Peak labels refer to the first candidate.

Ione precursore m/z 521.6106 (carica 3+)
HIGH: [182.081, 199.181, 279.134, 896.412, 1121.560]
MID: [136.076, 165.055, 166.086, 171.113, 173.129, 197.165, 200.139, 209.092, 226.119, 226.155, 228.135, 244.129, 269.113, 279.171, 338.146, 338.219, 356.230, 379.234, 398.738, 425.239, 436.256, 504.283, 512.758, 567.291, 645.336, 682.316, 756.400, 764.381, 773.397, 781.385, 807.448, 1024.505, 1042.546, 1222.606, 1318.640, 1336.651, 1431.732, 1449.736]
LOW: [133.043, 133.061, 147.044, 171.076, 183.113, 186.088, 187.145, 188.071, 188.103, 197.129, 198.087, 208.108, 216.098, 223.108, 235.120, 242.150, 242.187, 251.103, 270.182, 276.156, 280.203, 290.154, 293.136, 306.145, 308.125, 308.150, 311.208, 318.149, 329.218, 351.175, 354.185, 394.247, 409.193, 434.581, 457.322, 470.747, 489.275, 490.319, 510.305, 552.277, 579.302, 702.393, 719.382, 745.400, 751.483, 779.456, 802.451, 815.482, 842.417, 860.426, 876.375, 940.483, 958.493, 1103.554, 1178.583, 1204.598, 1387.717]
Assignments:
182.081 → y1 +Y
567.291 → y4 +RQT
682.316 → y5 +D
781.385 → y6 +V
896.412 → y7 +D
1024.505 → y8 +K
512.758 → y8++
1121.560 → y9 +P
1222.606 → y10 +T
1336.651 → y11 +N
1449.736 → y12 +L
1103.554 → y9-H2O
552.277 → y9-H2O++
1204.598 → y10-H2O
1318.640 → y11-H2O
1431.732 → y12-H2O
425.239 → b4-NH3
199.181 → a2
136.076 → imm. Y
Best hit: LLNTPKDVDRQTY
Estimated confidence: 99%
Chemical formula: C68H111N19O23; Precursor mass error: -0.0 ppm; Share of listed intensity explained: 35%; Cleavages seen: 10 of 12; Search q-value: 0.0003; Protein match: Peptide transporter family 1 (pept-1, Q21219); Species: Caenorhabditis elegans

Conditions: Sample origin: Caenorhabditis elegans. The sample: strain: syp-4::ha(ie29); gfp::cosa-1(meIs8); genotype: HA-tagged SYP-4, GFP-tagged COSA-1; material: meiotic nuclei from germline; time: young adult (48 hours after L1); medium: peptone-enriched nematode growth medium with E. coli OP50; treatment: bait: anti-HA antibody (SYP-4::HA); extract: anti-HA immunoprecipitation, in-gel digestion. Enzymatic digestion was performed using chymotrypsin.